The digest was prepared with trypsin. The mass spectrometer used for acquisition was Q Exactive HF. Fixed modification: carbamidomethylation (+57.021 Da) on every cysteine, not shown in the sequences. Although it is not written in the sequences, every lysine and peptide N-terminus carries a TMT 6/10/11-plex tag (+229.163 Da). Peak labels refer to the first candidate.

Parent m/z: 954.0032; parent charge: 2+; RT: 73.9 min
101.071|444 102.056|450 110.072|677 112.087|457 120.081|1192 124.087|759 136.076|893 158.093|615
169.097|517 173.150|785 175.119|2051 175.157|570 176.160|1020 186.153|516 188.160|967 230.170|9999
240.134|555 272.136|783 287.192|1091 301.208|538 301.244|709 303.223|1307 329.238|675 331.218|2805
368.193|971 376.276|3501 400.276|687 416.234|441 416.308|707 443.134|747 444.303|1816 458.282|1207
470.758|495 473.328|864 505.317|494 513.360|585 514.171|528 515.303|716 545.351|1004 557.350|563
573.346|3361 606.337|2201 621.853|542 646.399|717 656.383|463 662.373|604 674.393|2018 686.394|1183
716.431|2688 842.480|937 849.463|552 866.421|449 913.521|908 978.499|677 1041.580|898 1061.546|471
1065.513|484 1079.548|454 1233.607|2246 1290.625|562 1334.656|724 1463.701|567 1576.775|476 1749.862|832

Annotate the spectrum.
175.12 y1 +R, 606.34 y5, 866.42 y7 +ME, 1065.51 y9 +AQ, 1233.61 y11 +PA, 1334.66 y12 +T, 1463.70 y13 +E, 1576.78 y14 +L, 331.22 b1 +T, 444.30 b2 +L, 573.35 b3 +E, 674.39 b4 +T, 842.48 b6 +PA, 913.52 b7 +A, 1041.58 b8 +Q, 158.09 y1-NH3, 272.14 y2-NH3, 656.38 b4-H2O, 303.22 a1, 416.31 a2, 545.35 a3, 646.40 a4, 240.13 int(PAA), 368.19 int(PAAQ), 101.07 Imm-Q, 102.06 Imm-E, 112.09 Imm-R-NH3, 120.08 Imm-F, 230.17 tag ion

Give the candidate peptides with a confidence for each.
{"TLETPAAQMEGFLNR": "secure"}
Probable co-eluting peptide: VEVEYETLPGWK, charge 2, m/z 954.53; its peaks: 376.28 y1, 458.28 b2, 557.35 b3, 686.39 b4, 716.43 y4, 978.50 b6, 1079.55 b7